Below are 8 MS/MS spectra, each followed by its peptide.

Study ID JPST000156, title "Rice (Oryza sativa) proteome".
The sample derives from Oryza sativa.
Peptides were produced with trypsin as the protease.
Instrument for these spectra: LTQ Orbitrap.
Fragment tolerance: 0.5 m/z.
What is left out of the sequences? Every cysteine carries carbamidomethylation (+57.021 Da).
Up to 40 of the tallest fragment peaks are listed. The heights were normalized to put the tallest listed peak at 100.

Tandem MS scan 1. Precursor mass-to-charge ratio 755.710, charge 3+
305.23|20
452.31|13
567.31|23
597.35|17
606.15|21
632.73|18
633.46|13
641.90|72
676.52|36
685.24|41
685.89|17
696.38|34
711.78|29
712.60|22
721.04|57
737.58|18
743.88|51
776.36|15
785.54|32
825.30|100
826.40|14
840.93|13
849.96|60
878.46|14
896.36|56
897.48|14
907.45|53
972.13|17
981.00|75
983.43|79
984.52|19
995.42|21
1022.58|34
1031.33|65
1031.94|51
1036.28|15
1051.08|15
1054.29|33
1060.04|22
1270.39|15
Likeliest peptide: KLDGQLGGLLSEASAEEDFTGK, probability 99%
Order not fixed by the main ion series: K1-L10, S11-E12, G21-K22
Annotation: 825.30 is y7 | 983.43 is y9 | 981.00 is b19²⁺ | 641.90 is b13²⁺ | 1031.33 is b20²⁺ | 849.96 is b17²⁺ | 721.04 is b15²⁺ | 896.36 is y8 | 907.45 is b18²⁺ | 685.24 is b14²⁺ | 676.52 is b14-H2O²⁺ | 696.38 is y6 | 1022.58 is b20-H2O²⁺ | 1054.29 is y10 | 785.54 is b16²⁺ | 567.31 is y5 | 1060.04 is b21²⁺ or y21-H2O²⁺ | 995.42 is b10 | 606.15 is b12²⁺ | 305.23 is y3 | 984.52 is y9 isotope | 972.13 is b19-H2O²⁺ | 597.35 is b12-H2O²⁺ | 1051.08 is b21-H2O²⁺ | 776.36 is b16-H2O²⁺ | 1270.39 is y12 | 897.48 is y8 isotope | 826.40 is y7 isotope | 878.46 is y8-H2O | 840.93 is b17-H2O²⁺ | 452.31 is y4

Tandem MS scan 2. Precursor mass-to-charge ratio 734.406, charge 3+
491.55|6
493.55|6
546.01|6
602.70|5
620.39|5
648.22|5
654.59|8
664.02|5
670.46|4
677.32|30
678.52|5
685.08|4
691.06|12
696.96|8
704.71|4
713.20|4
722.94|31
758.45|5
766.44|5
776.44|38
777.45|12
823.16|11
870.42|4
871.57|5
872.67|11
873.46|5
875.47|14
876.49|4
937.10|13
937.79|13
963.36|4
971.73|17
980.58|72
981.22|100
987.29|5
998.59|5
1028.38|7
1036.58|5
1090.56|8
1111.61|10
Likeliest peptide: LQSEVLKEAISQVVGESKEK, probability 99%
Order not fixed by the main ion series: K7-A9, S11-Q12, E16-K20
Annotation: 980.58 is y18²⁺ | 776.44 is y7 | 677.32 is y6 | 971.73 is y18-H2O²⁺ | 875.47 is y8 | 937.10 is y17²⁺ | 777.45 is y7 isotope | 823.16 is y15²⁺ | 872.67 is y16²⁺ | 1111.61 is b10 | 696.96 is y19³⁺ | 1090.56 is y10 | 546.01 is y10²⁺ | 766.44 is y14²⁺ | 620.39 is y5 | 998.59 is b9 | 664.02 is b12²⁺ | 876.49 is y8 isotope | 670.46 is b6

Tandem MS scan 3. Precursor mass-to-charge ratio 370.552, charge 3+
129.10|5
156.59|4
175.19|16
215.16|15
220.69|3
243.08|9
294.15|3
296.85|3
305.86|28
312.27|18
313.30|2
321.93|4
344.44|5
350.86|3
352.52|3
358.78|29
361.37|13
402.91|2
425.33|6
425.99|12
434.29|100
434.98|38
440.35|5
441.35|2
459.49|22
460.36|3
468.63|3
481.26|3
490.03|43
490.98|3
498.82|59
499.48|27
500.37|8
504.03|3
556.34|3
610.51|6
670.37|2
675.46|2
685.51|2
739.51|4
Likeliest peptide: LEKEGLKHR, probability 99%
Order not fixed by the main ion series: G5-L6
Annotation: 434.29 is y7²⁺ | 498.82 is y8²⁺ | 490.03 is y8-H2O²⁺ | 305.86 is y5²⁺ | 459.49 is b8-H2O²⁺ | 312.27 is y2 | 175.19 is y1 | 215.16 is a2 | 361.37 is y6-H2O²⁺ | 243.08 is b2 | 610.51 is y5 | 440.35 is y3 | 739.51 is y6 | 220.69 is y3²⁺ | 670.37 is b6

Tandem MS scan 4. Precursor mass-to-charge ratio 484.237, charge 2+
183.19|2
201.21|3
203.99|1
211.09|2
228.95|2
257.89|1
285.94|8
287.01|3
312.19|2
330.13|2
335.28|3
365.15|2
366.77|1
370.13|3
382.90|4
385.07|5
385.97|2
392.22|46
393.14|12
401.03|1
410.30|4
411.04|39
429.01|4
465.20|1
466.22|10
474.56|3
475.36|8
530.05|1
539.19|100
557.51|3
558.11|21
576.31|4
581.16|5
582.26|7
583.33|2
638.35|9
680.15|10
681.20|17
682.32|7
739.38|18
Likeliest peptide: EVTVFGCR, probability 99%
Order not fixed by the main ion series: E1-V2, C7-R8
Annotation: 539.19 is y4 | 392.22 is y3 | 739.38 is y6 | 393.14 is y3 isotope | 638.35 is y5 | 475.36 is parent-H2O²⁺ | 576.31 is b5 | 335.28 is y2 | 201.21 is a2 | 312.19 is b3-H2O | 211.09 is b2-H2O

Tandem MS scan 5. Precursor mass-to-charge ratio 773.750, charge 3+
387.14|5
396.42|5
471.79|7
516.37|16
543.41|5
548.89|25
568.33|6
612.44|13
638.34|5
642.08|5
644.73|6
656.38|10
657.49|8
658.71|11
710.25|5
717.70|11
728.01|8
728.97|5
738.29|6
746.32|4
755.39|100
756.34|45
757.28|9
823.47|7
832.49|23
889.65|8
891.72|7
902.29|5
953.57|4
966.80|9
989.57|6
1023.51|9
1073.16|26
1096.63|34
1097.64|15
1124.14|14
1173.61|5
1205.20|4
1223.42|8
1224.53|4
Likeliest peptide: GDLGAELPIEEVPLLQEEIVR, probability 90%
Order not fixed by the main ion series: G1-A5, P8-V12, P13-L14, L15-E17
Annotation: 755.39 is y6-H2O | 756.34 is y6-H2O isotope | 1096.63 is y9 | 1073.16 is b20²⁺ | 548.89 is y9²⁺ | 832.49 is y14²⁺ | 516.37 is y4 | 1097.64 is y9 isotope | 612.44 is b12²⁺ | 717.70 is b14²⁺ | 656.38 is b7 | 1023.51 is b19²⁺ | 966.80 is b18²⁺ | 1223.42 is b12 | 823.47 is y14-H2O²⁺ | 638.34 is b7-H2O | 543.41 is b6 | 953.57 is y16²⁺ | 1224.53 is b12 isotope

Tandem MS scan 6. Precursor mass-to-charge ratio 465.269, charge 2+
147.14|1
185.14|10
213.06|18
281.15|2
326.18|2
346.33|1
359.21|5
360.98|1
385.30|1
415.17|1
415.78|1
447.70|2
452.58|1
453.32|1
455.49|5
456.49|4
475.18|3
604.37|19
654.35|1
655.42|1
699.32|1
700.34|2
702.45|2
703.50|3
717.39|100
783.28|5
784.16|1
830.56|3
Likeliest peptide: VLLEEAQK, probability 99%
Order not fixed by the main ion series: E5-A6
Annotation: 717.39 is y6 | 604.37 is y5 | 213.06 is b2 | 185.14 is a2 | 455.49 is b4 | 783.28 is b7 | 359.21 is y6²⁺ | 830.56 is y7 | 475.18 is y4 | 326.18 is b3 | 147.14 is y1 | 784.16 is b7 isotope | 655.42 is b6

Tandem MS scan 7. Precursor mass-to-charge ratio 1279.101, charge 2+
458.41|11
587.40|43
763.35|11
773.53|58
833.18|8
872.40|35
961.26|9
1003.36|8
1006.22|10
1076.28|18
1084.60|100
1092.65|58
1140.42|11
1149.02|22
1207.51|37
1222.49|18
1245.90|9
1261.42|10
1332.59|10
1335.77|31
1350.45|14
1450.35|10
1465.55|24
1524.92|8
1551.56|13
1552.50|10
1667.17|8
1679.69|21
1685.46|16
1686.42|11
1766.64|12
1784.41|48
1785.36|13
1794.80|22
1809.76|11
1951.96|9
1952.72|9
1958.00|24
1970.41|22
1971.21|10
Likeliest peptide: LFEPIYDQTDGADGYVSVEVSPR, probability 99%
Order not fixed by the main ion series: L1-F2, P4-I5, G11-A12, G14-Y15, S17-V18, V20-R23
Annotation: 1084.60 is y20²⁺ | 1092.65 is y10 | 773.53 is y7 | 587.40 is y5 | 1207.51 is y11 | 872.40 is y8 | 1335.77 is y13 | 1465.55 is b13 | 1958.00 is y18 | 1149.02 is y21²⁺ | 1794.80 is y17 | 1679.69 is y16 | 1222.49 is b10 | 1685.46 is b15 | 1350.45 is b12 | 1551.56 is y15 | 1766.64 is b16-H2O | 458.41 is y4 | 763.35 is b6 | 1686.42 is b15 isotope | 1006.22 is b8 | 1450.35 is y14 | 1552.50 is y15 isotope | 1261.42 is b11-H2O or y12-NH3 | 1332.59 is b12-H2O

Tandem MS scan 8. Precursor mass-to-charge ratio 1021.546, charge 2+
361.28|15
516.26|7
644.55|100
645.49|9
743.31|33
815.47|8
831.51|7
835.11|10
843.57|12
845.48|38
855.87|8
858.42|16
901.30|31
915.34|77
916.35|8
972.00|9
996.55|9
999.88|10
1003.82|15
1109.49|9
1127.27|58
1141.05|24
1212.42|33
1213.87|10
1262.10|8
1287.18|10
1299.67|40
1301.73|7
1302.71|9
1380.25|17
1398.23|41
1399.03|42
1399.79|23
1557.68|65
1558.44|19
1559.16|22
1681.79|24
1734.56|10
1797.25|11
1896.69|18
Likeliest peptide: GLWQPFTALLGDVPSVDVK, probability 99%
Order not fixed by the main ion series: G1-W3, P5-T7, P14-V16, D17-K19
Annotation: 644.55 is y6 | 915.34 is y9 | 1557.68 is y15 | 1127.27 is b10 | 1299.67 is b12 | 743.31 is y7 | 1212.42 is y12 | 901.30 is b8 | 1681.79 is b16 | 858.42 is y8 | 361.28 is y3 | 843.57 is y16²⁺ | 996.55 is b9-H2O | 645.49 is y6 isotope | 1109.49 is b10-H2O | 916.35 is y9 isotope